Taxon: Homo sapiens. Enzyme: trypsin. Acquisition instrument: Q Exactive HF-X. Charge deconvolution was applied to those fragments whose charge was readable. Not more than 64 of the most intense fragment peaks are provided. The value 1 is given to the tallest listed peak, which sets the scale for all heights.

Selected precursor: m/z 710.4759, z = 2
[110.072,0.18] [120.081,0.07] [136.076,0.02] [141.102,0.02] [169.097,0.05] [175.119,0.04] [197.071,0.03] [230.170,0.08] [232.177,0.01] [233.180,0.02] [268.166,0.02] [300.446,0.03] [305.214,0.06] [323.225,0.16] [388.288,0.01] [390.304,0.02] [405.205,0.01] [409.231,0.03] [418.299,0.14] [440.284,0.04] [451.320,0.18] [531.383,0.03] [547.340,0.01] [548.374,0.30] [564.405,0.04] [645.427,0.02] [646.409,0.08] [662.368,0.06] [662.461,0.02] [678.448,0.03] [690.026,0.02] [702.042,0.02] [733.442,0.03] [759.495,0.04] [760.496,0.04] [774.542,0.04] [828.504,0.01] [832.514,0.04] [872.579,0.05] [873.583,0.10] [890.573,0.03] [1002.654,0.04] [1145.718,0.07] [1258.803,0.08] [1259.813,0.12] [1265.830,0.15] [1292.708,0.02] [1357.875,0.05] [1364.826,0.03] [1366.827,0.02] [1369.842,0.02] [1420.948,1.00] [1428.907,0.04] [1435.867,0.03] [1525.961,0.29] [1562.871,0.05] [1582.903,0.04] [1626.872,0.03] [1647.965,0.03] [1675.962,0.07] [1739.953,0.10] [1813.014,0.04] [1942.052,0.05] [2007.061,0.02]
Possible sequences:
- (tmtpro)-LLDLLPK(tmtpro) (85%)
- (tmtpro)-IIDLLPK(tmtpro) (15%)
Calculated monoisotopic mass: 1418.9358 Da
Error: +1.0 ppm
Share of listed intensity explained: 21%
Cleavages seen: 6 of 6
Fragment annotation for the first candidate: y1 at 451.320 | y2 at 548.374 | y4 at 774.542 | y6 at 1002.654 | b1 at 418.299 | b2 at 531.383 | b3 at 646.409 | b4 at 759.495 | b5 at 872.579 | a1 at 390.304 | intact tag at 305.214